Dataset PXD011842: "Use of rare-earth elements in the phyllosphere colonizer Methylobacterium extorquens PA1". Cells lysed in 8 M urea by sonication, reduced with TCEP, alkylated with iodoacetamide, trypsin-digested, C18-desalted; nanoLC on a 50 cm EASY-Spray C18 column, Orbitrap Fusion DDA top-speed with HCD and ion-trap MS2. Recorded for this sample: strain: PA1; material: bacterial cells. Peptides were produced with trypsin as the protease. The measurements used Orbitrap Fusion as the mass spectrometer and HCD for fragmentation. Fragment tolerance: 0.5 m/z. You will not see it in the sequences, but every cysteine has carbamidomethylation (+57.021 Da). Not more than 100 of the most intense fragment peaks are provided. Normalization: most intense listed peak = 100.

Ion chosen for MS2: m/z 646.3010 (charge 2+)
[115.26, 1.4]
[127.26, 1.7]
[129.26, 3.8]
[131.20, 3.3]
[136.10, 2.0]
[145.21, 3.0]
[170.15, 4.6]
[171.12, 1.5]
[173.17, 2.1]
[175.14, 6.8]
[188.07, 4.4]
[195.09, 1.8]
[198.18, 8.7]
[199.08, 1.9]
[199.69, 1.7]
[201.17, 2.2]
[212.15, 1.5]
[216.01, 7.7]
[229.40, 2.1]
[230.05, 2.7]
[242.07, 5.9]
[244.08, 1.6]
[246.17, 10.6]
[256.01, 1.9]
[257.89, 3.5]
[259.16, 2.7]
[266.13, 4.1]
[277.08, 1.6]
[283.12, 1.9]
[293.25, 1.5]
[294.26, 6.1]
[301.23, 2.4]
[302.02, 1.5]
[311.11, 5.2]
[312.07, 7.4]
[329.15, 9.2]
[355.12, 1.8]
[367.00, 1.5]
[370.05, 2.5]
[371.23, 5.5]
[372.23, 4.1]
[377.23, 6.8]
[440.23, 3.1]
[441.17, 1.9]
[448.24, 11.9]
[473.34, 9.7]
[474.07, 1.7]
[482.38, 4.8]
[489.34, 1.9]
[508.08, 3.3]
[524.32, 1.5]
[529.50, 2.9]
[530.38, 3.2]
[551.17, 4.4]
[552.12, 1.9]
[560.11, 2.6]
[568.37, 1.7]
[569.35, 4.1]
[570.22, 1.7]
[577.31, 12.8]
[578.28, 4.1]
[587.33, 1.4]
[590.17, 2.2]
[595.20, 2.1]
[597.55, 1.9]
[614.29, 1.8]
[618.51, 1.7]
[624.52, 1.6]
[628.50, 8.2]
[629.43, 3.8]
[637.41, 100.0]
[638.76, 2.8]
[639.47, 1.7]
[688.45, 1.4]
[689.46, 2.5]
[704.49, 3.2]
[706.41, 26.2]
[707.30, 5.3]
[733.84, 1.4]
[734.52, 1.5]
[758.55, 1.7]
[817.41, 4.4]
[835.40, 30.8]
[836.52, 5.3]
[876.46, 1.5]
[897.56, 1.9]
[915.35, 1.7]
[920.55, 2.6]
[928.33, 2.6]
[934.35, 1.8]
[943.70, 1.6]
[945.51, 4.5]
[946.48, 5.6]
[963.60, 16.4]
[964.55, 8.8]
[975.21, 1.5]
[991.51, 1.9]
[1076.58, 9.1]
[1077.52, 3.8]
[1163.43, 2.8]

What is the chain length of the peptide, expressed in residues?
A total of 11 residues.

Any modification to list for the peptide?
No modification to report.

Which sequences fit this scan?
#1 QSLQEEEAMAR - 99%

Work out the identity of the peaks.
175.14 y1+
246.17 y2+
377.23 y3+
448.24 y4+
577.31 y5+
706.41 y6+
835.40 y7+
963.60 y8+
482.38 y8++
1076.58 y9+
216.01 b2+
329.15 b3+
817.41 y7-H2O+
945.51 y8-H2O+
946.48 y8-NH3+
473.34 y8-H2O++
198.18 b2-H2O+
311.11 b3-H2O+
440.23 b4-NH3+
569.35 b5-NH3+
188.07 a2+
301.23 a3+
637.41 parent-H2O++
570.22 b5-NH3+ 13C
578.28 y5+ 13C
707.30 y6+ 13C
836.52 y7+ 13C
964.55 y8+ 13C
1077.52 y9+ 13C